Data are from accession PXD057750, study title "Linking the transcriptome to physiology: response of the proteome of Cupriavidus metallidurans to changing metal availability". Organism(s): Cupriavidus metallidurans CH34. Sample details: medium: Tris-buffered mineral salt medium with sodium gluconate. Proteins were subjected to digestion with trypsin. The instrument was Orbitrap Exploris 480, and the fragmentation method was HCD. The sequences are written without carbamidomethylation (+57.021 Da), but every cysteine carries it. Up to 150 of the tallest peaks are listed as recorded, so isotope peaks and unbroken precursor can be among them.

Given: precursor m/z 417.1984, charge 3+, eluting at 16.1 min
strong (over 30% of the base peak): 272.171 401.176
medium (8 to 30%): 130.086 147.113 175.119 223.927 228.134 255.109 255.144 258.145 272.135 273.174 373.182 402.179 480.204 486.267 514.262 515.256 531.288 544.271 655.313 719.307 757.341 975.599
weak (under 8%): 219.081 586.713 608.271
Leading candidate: DRELQDM(ox)AQK
Confidence in the match: 0.99
Mods: oxidation on M7 | Molecular formula: C49H84N16O20S | Precursor mass error: -2.8 ppm | Matched intensity: 53% | Bonds covered: 6 of 9 | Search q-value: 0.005 | Protein's organism: Cupriavidus metallidurans | Precursor neutral mass: 1248.573 Da
Fragment annotation:
| m/z | ion |
|---|---|
| 401.18 | b3+ |
| 514.26 | b4+ |
| 373.18 | a3+ |
| 255.11 | b2-NH3+ |
| 147.11 | y1+ |
| 258.15 | y2-NH3+ |
| 272.14 | b2+ |
| 486.27 | a4+ |
| 719.31 | y6-NH3+ |
| 402.18 | b3+ iso1 |
| 130.09 | y1-NH3+ |
| 544.27 | y5-CH4SO+ |
| 757.34 | b6+ |
| 608.27 | y5+ |
| 219.08 | int M(ox)A |